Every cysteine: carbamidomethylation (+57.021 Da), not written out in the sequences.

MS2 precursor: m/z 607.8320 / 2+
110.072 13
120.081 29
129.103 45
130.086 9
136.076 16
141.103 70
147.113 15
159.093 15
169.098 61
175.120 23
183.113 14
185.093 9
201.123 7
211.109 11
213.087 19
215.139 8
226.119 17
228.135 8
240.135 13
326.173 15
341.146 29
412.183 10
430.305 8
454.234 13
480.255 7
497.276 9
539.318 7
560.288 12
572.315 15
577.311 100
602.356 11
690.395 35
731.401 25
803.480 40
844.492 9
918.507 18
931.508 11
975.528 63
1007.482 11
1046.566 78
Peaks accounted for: [(175.120, "y1 +R"), (480.255, "y4 +SAF"), (577.311, "y5 +P"), (690.395, "y6 +L"), (803.480, "y7 +L"), (918.507, "y8 +D"), (975.528, "y9 +G"), (1046.566, "y10 +A"), (572.315, "y11^2+ +P"), (169.098, "b2 +AP"), (240.135, "b3 +A"), (412.183, "b5 +GD"), (560.288, "y5-NH3"), (141.103, "a2"), (185.093, "int PS"), (226.119, "int PAG"), (341.146, "int PAGD"), (454.234, "int PAGDL"), (120.081, "imm F")]
Call: APAGDLLPSAFR
Estimated confidence: very high
PTMs: none
Chemical formula: C55H87N15O16
Monoisotopic mass: 1213.6455 Da
Protein match: Protein FAM83H (FAM83H, Q6ZRV2)
Taxon: Homo sapiens

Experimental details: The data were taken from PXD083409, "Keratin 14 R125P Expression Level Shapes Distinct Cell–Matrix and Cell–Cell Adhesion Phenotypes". Sample organism: Homo sapiens. Cells grown 72 h, crosslinked with DTBP, lysed in RIPA, cell bodies washed off, adhesion complexes scraped, acetone-precipitated, in-gel trypsin digested; nanoLC-MS/MS (UltiMate 3000, Q Exactive HF, 60 min gradient), Mascot/Scaffold spectral counting. Recorded for this sample: material: integrin adhesion complexes from keratinocytes; time: 72 h culture; extract: DTBP-crosslinked integrin adhesion complex isolation, in-gel trypsin digestion. Cleavage enzyme: trypsin. Acquired on Q Exactive HF.